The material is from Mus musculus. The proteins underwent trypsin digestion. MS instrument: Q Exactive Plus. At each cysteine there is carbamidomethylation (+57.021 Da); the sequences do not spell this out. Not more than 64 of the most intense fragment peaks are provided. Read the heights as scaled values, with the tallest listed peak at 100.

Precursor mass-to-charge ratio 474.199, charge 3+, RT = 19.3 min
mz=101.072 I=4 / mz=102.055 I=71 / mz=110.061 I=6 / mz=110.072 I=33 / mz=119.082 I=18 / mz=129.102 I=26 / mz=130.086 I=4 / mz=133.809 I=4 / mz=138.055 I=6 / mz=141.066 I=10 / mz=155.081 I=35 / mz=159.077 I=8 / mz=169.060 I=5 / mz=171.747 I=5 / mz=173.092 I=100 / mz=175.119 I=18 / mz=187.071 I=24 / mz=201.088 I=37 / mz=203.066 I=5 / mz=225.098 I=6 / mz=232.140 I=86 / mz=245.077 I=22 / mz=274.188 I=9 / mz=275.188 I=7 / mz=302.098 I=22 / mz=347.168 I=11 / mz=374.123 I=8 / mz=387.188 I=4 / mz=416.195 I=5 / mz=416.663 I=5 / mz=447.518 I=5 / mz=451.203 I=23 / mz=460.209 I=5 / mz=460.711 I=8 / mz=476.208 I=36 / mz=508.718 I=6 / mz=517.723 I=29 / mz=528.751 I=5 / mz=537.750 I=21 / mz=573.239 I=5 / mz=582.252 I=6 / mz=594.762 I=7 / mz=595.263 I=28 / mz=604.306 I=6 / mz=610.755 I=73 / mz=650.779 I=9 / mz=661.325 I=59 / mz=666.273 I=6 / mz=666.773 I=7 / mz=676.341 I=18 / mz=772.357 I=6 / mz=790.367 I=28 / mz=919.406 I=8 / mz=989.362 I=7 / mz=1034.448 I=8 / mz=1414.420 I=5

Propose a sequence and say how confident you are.
AEGEDEEGKEDGR
Estimated probability: 99%

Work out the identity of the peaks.
y_1 = 175.119; y_2 = 232.140; y_3 = 347.168; y_4 = 476.208; y_5 = 604.306; y_6 = 661.325; y_7 = 790.367; y_8 = 919.406; y_8^2+ = 460.209; y_9 = 1034.448; y_9^2+ = 517.723; y_10^2+ = 582.252; y_11^2+ = 610.755; b_2 = 201.088; y_7-H2O = 772.357; y_8-H2O^2+ = 451.203; y_9-H2O^2+ = 508.718; y_10-H2O^2+ = 573.239; y_12-H2O^2+ = 666.273; a_2 = 173.092; int EG-CO = 159.077; int EG-H2O = 169.060; int EG = 187.071; int ED = 245.077; int GED = 302.098; int EDE = 374.123; imm(E) = 102.055; y_12-H2O^2+ 13C = 666.773